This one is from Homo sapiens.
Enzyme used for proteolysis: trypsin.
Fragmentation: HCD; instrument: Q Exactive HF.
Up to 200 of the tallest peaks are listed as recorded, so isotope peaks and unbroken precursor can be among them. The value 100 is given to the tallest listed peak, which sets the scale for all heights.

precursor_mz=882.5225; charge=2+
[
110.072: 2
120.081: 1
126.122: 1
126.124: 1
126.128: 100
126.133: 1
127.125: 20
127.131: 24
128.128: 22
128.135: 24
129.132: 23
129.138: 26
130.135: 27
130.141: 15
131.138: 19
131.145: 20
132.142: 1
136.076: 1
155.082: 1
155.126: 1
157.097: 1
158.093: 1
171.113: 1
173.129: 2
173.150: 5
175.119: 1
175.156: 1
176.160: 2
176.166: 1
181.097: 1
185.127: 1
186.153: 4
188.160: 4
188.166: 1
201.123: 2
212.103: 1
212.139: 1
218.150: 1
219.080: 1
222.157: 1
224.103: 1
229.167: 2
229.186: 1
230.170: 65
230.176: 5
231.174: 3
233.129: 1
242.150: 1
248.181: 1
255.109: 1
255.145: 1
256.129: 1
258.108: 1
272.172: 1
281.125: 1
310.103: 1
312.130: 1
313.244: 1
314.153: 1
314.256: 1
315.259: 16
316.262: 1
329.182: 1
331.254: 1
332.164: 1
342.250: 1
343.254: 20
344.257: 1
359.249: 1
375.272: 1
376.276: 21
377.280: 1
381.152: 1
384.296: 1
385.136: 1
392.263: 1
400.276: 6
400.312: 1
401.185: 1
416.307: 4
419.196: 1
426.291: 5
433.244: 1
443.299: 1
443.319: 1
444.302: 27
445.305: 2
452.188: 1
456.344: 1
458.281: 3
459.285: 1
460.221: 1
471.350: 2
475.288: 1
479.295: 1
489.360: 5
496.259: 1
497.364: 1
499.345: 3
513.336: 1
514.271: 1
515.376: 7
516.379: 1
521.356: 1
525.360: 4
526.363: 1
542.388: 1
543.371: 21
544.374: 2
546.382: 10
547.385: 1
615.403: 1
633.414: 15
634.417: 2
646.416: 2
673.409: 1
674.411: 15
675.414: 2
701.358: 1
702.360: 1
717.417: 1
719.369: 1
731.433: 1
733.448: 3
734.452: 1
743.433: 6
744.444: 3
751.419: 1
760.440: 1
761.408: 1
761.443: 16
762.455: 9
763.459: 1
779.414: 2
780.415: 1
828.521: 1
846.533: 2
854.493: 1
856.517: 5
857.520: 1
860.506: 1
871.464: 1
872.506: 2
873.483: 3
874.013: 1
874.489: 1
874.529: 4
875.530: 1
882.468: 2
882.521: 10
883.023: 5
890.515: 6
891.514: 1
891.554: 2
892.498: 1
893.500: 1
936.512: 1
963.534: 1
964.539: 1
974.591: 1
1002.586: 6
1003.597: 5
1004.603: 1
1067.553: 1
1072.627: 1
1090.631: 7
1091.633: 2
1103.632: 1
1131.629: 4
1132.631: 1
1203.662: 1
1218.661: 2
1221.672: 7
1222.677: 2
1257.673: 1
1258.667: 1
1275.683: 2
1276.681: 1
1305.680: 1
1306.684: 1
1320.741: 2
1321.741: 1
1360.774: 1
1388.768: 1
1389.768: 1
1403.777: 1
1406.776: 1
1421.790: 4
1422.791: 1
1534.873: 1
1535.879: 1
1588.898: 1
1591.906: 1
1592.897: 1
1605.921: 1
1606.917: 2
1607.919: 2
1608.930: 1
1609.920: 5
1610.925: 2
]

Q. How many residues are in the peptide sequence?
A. Number of residues: 12.

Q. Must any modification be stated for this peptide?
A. Yes, as follows: a TMT 6/10/11-plex tag on the N-terminus and a TMT 6/10/11-plex tag on K12.

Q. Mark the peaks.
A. y1 +K[TMT6plex] 376.276, y2 +L 489.360, y3 +G 546.382, y4 +S 633.414, y6 +QE 890.515, y8 +SL 1090.631, y9 +M 1221.672, y10 +V 1320.741, y11 +T 1421.790, b1 +[TMT6plex]-L 343.254, b2 +T 444.302, b3 +V 543.371, b4 +M 674.411, b5 +S 761.443, b6 +L 874.529, b7 +Q 1002.586, b8 +E 1131.629, b9 +S 1218.661, b10 +G 1275.683, b11 +L 1388.768, y1-NH3 359.249, y2-H2O 471.350, y4-H2O 615.403, y6-H2O 872.506, y6-NH3 873.483, y8-H2O 1072.627, y9-H2O 1203.662, y11-H2O 1403.777, b2-H2O 426.291, b3-H2O 525.360, b5-H2O 743.433, b6-H2O 856.517, b10-H2O 1257.673, a1 315.259, a2 416.307, a3 515.376, a4 646.416, a5 733.448, a6 846.533, a7 974.591, a8 1103.632, a11 1360.774, p-NH3++ 874.013, p++ 882.521, int(GL) 171.113, int(TV-CO) 173.129, int(TV) 201.123, int(MS) 219.080, int(LQ) 242.150, int(QE) 258.108, int(TVM-H2O) 314.153, int(SLQ) 329.182, int(TVM) 332.164, int(TVMS) 419.196, int(MSLQ) 460.221, tag ion 230.170, tag reporter 126.122, tag reporter 126.124, tag reporter 126.128, tag reporter 126.133, tag reporter 127.125, tag reporter 127.131, tag reporter 128.128, tag reporter 128.135, tag reporter 129.132, tag reporter 129.138, tag reporter 130.135, tag reporter 130.141, tag reporter 131.138, tag reporter 131.145, tag reporter isotope 132.142, tag ion isotope 231.174, a1 isotope 316.262, b1 isotope 344.257, y1 isotope 377.280, b2 isotope 445.305, a3 isotope 516.379, b3-H2O isotope 526.363, b3 isotope 544.374, y3 isotope 547.385, y4 isotope 634.417, b4 isotope 675.414, a5 isotope 734.452, b6-H2O isotope 857.520, y6-NH3 isotope 874.489, b6 isotope 875.530, p++ isotope 883.023, y6 isotope 891.514, b7 isotope 1003.597, b7 2nd isotope 1004.603, y8 isotope 1091.633, b8 isotope 1132.631, y9 isotope 1222.677, b10-H2O isotope 1258.667, b10 isotope 1276.681, y10 isotope 1321.741, b11 isotope 1389.768, y11 isotope 1422.791

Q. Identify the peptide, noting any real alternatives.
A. [TMT6plex]-LTVMSLQESGLK[TMT6plex] (0.99)

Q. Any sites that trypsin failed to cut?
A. None were missed.

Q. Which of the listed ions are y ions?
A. y1, y2, y3, y4, y6, y8, y9, y10 and y11.